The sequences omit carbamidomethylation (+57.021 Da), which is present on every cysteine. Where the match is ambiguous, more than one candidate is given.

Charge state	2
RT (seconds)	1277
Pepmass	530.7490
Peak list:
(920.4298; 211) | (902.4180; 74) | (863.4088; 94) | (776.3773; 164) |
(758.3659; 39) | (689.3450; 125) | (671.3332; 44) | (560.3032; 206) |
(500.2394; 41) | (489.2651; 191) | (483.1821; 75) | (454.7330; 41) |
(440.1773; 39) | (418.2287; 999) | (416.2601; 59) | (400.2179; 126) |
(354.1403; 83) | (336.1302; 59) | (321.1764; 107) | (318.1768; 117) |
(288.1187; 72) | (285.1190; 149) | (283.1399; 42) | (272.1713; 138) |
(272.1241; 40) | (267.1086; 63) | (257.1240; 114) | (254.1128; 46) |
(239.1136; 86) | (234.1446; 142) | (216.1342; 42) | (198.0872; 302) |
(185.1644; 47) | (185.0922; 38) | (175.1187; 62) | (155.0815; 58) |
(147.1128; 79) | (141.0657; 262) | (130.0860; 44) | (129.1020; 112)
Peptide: (+43.01)-PGSSEAAPSSK
Conf.: high
Modifications: carbamylation on the N-terminus; Formula: C42H69N13O19; Cleavages seen: 10 of 10; Protein match: Brain acid soluble protein 1 (BASP1, P80723); Organism: Homo sapiens; Observed mass: 1059.483 Da; Order not shown by the fragments: none
Fragment annotation:
129.10 y1-18
130.09 y1-17
141.07 b1
147.11 y1
185.09 internal PS
198.09 b2
216.13 y2-18
234.14 y2
254.11 internal EAA-18
257.12 a3
267.11 b3-18
272.12 internal EAA
285.12 b3
288.12 internal SEA
321.18 y3
354.14 b4-18
400.22 y4-18
418.23 y4
483.18 b5-18
489.27 y5
560.30 y6
671.33 y7-18
689.35 y7
758.37 y8-18
776.38 y8
863.41 y9
902.42 y10-18
920.43 y10

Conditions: Species of origin: Homo sapiens. Conditions of this sample: clinical group: histologically normal; time: fetal; material: brain; extract: basic reversed-phase peptide fractionation; method: basic reversed-phase fractionation, LTQ Orbitrap Elite; fraction: 18. The peptides come from proteins digested with trypsin. How were the ions fragmented? By HCD.